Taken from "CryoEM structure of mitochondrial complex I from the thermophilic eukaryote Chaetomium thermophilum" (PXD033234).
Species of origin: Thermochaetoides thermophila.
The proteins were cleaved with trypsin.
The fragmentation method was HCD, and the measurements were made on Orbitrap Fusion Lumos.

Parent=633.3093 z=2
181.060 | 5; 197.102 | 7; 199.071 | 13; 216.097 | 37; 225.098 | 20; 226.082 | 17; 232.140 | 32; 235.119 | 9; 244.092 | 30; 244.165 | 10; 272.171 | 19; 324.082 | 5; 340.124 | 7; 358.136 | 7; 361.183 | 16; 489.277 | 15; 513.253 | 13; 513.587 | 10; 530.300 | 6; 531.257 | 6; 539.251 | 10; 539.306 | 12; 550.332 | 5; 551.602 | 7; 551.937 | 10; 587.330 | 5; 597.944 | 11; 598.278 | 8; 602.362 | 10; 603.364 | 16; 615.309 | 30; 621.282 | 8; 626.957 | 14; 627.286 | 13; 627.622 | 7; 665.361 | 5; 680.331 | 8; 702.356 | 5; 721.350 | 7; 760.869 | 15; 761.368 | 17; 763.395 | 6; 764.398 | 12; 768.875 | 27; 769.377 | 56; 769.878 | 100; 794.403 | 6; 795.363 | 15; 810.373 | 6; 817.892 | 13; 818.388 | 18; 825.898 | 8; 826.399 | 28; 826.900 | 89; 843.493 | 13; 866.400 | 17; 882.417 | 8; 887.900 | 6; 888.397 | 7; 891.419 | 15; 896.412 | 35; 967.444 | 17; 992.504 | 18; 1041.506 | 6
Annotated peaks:
mz,ion
680.331,y6+
795.363,y7+
866.400,y8+
967.444,y9+
539.251,y10-H2O++
Shortlist:
- AVQTADAEAYAR | fairly high
PTMs: none
Source protein: GTP-binding protein ypt5 (CTHT_0073810, G0SHY4)
Location: 144-155
Observed mass: 1264.604 Da
Stretches of unproven order: A1-Q3, A7-R12